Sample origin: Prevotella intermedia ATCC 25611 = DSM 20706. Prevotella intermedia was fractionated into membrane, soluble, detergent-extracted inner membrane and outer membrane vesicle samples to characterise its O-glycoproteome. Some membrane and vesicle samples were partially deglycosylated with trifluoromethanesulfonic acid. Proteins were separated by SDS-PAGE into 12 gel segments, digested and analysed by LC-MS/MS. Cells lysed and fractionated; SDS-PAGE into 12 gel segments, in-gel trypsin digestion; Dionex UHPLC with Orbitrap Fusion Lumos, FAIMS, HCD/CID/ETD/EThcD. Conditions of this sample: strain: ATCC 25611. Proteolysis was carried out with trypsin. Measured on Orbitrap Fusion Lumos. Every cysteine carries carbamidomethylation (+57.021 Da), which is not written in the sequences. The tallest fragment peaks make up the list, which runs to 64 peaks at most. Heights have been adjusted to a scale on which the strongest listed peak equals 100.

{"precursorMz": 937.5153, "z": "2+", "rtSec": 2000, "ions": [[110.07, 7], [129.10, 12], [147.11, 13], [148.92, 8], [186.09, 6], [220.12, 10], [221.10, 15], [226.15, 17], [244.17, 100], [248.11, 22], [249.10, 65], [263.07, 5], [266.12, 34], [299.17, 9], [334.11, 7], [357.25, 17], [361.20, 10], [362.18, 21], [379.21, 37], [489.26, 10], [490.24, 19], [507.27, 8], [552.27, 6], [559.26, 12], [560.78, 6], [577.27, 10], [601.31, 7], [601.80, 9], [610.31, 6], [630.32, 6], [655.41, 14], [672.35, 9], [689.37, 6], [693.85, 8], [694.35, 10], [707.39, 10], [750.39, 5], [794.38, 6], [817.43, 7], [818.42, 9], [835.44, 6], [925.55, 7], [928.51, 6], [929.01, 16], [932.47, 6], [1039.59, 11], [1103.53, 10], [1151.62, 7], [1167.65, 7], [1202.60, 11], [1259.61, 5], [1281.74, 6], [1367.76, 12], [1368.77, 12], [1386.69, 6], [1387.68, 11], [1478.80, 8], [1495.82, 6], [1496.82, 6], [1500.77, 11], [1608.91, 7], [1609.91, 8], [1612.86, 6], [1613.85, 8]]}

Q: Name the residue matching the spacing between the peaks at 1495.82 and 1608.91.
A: Observed 113.09, residue mass 113.08, matched to leucine or isoleucine (L/I).

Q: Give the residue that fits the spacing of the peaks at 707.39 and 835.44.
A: The spacing comes out at 128.05. That corresponds to glutamine (Q), residue mass 128.06.

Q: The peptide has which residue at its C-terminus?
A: K, that is, lysine.

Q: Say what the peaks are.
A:
ion	m/z
y1 +K	147.11
y2 +P	244.17
y3 +L	357.25
y6 +GQL	655.41
y9 +GNV	925.55
y10 +N	1039.59
y11 +Q	1167.65
y13 +SL	1367.76
y14 +Q	1495.82
y15 +L	1608.91
b2 +QH	266.12
b3 +L	379.21
b4 +Q	507.27
b6 +SL	707.39
b7 +Q	835.44
b10²⁺ +NGN	560.78
b11²⁺ +V	610.31
y1-H2O	129.10
y2-H2O	226.15
y14-NH3	1478.80
b2-H2O	248.11
b2-NH3	249.10
b3-H2O	361.20
b3-NH3	362.18
b4-H2O	489.26
b4-NH3	490.24
b5-NH3	577.27
b6-H2O	689.37
b7-H2O	817.43
b7-NH3	818.42
b8-NH3	932.47
b10-NH3	1103.53
b11-NH3	1202.60
b11-H2O²⁺	601.31
b11-NH3²⁺	601.80
b12-NH3	1259.61
b12-NH3²⁺	630.32
b13-H2O	1386.69
b13-NH3	1387.68
b13-H2O²⁺	693.85
b13-NH3²⁺	694.35
b14-NH3	1500.77
b14-H2O²⁺	750.39
b15-H2O	1612.86
b15-NH3	1613.85
parent-H2O²⁺	928.51
parent-NH3²⁺	929.01
internal GQ	186.09
internal GQL	299.17
imm H	110.07
y13+i	1368.77
y14+i	1496.82
y15+i	1609.91

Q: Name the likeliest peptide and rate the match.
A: QHLQSLQNGNVGQLLPK (firm)

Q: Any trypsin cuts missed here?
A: Missed sites: 0.

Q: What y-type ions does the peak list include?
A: y1, y2, y3, y6, y9, y10, y11, y13, y14 and y15.

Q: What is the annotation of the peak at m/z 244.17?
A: The identity of the m/z 244.17 peak is y2: the last 2 residues (PK), charge 1+.

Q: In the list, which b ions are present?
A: b2, b3, b4, b6, b7, b10 and b11.